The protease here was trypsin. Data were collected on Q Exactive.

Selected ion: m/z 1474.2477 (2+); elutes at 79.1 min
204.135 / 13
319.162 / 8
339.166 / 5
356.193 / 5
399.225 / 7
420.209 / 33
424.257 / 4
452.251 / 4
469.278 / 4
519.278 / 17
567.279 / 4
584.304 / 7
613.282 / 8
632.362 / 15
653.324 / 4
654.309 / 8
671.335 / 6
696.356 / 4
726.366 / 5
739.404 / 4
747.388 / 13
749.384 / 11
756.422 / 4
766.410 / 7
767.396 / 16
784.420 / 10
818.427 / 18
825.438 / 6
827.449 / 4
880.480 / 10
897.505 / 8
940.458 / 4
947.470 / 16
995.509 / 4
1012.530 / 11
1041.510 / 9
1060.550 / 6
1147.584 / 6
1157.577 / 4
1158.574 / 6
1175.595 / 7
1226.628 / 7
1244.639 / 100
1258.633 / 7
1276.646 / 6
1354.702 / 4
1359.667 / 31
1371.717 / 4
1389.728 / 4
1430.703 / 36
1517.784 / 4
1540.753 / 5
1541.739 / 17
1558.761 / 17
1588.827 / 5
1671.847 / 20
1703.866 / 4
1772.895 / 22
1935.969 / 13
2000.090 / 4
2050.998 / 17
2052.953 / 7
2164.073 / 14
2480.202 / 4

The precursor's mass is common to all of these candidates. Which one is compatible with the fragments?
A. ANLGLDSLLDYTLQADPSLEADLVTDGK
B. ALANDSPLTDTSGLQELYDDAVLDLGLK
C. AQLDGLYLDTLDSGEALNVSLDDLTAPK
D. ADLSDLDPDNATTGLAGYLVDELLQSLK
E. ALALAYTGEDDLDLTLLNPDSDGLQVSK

A, i.e. ANLGLDSLLDYTLQADPSLEADLVTDGK.

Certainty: 99%
Matched peaks: y(2) 204.135, y(3) 319.162, b(4)-NH3 339.166, b(4) 356.193, internal LGLD 399.225, y(4) 420.209, b(5)-NH3 452.251, b(5) 469.278, y(5) 519.278, b(6)-NH3 567.279, b(6) 584.304, internal PSLEAD 613.282, y(6) 632.362, b(7)-H2O 653.324, b(7)-NH3 654.309, b(7) 671.335, y(7) 747.388, a(8) 756.422, b(8)-H2O 766.410, b(8)-NH3 767.396, b(8) 784.420, y(8) 818.427, b(9)-NH3 880.480, b(9) 897.505, y(9) 947.470, b(10)-NH3 995.509, b(10) 1012.530, y(10) 1060.550, y(11) 1147.584, b(11)-H2O 1157.577, b(11)-NH3 1158.574, b(11) 1175.595, y(12)-H2O 1226.628, y(12) 1244.639, b(12)-H2O 1258.633, b(12) 1276.646, y(13) 1359.667, b(13)-H2O 1371.717, b(13) 1389.728, y(14) 1430.703, b(14) 1517.784, y(15)-H2O 1540.753, y(15)-NH3 1541.739, y(15) 1558.761, b(15) 1588.827, y(16) 1671.847, b(16) 1703.866, y(17) 1772.895, y(18) 1935.969, y(19) 2050.998, y(20) 2164.073